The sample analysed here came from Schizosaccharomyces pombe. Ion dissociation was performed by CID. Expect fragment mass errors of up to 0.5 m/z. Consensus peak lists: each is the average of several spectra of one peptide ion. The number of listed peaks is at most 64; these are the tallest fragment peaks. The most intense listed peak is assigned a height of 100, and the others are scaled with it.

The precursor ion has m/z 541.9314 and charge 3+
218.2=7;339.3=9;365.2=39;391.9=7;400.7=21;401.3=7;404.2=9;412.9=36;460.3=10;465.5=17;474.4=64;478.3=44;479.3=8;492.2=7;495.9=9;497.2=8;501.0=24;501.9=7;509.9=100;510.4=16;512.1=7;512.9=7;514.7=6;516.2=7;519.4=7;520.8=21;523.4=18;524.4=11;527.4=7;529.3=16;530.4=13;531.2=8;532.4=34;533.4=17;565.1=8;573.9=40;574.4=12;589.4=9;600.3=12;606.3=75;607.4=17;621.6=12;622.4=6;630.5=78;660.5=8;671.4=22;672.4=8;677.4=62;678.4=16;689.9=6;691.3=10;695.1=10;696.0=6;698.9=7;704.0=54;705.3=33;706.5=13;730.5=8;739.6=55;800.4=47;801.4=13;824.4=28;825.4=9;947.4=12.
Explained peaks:
  218.2 y2
  339.3 y6++
  365.2 y3
  391.9 b7-H2O++
  400.7 b7++
  412.9 y7++
  460.3 y4-H2O
  474.4 b8++
  478.3 y4
  479.3 y4 isotope
  501.0 b9-H2O++
  509.9 b9++
  512.9 y9++
  529.3 b4
  573.9 b10++
  600.3 b5
  606.3 y5
  607.4 y5 isotope
  630.5 b11++
  671.4 b6
  672.4 b6 isotope
  677.4 y6
  678.4 y6 isotope
  704.0 b12++
  730.5 b13-H2O++
  739.6 b13++
  800.4 b7
  801.4 b7 isotope
  824.4 y7
  825.4 y7 isotope
  947.4 b8
Leading candidate: NREEAAEFAQLM[+15.9949]AK
Conf.: 99%
Other possibilities: none in contention
Calculated mass: 1622.7723 Da; Share of listed intensity explained: 71%; Bonds covered: 10 of 13; Residues the ladder does not order: N1-E4